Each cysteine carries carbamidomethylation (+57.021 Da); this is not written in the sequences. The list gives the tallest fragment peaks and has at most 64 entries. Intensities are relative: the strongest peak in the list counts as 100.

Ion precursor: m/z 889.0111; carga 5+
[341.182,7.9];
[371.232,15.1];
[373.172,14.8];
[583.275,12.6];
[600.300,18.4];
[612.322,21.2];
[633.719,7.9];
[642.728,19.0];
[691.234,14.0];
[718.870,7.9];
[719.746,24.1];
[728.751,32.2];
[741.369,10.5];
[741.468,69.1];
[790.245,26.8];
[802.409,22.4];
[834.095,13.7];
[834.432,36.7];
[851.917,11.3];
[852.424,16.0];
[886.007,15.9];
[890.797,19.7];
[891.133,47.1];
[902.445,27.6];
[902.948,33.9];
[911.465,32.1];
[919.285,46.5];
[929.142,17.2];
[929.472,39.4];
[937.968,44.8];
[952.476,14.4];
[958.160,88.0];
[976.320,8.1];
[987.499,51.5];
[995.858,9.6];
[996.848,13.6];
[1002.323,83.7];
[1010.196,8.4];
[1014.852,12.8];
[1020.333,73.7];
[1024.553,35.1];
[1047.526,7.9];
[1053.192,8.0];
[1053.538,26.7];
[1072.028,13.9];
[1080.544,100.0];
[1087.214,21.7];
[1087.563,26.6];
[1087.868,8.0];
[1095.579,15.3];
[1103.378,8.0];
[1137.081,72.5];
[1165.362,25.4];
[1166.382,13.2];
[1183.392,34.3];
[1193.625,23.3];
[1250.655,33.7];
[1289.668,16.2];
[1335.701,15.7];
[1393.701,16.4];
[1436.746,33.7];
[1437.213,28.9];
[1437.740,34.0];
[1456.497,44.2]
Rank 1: CHFDDDETYTDGISDGINLLWVATHEFGHALGLEHSNVR, 99%
PTMs: only the fixed ones | Theoretical neutral mass: 4440.0142 Da | Precursor error: +1.1 ppm | Matched intensity: 78% | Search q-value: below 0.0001 | Protein: Peptidase metallopeptidase domain-containing protein (NEMVEDRAFT_v1g164094, A7RY78) | Organism: Nematostella vectensis | Precursor neutral mass: 4440.019 Da | Order not fixed by the main ion series: C1-D6, G16-I17, H25-E26, G28-H29, G32-L33, H35-R39
Annotation: 373.172 -> internal DGIS, 612.322 -> y5+, 633.719 -> b10-H2O++, 642.728 -> b10++, 691.234 -> b11-H2O++, 718.870 -> y13++, 719.746 -> b12-H2O++, 728.751 -> b12++, 741.369 -> y6+, 790.245 -> b6+, 834.095 -> y22+++, 834.432 -> y22+++ isotope, 851.917 -> y15++, 852.424 -> y15++ isotope, 890.797 -> y24+++, 891.133 -> y24+++ isotope, 902.445 -> y16++, 902.948 -> y16++ isotope, 911.465 -> y8+, 919.285 -> b7+, 929.142 -> y25+++, 929.472 -> y25+++ isotope, 937.968 -> y17++, 958.160 -> y26+++, 987.499 -> y18++, 995.858 -> y27+++, 1002.323 -> b8-H2O+, 1014.852 -> y28+++, 1020.333 -> b8+, 1024.553 -> y9+, 1053.192 -> y29+++, 1072.028 -> y19-NH3++, 1080.544 -> y19++, 1095.579 -> y10+, 1137.081 -> y20++, 1183.392 -> b9+, 1193.625 -> y21++, 1250.655 -> y22++, 1289.668 -> y12+, 1335.701 -> y24++, 1436.746 -> y13+, 1437.740 -> y13+ isotope, 1456.497 -> b12+

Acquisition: Origin (species): Nematostella vectensis. Peptides were produced with trypsin as the protease. Instrument = Q Exactive; fragmentation = HCD.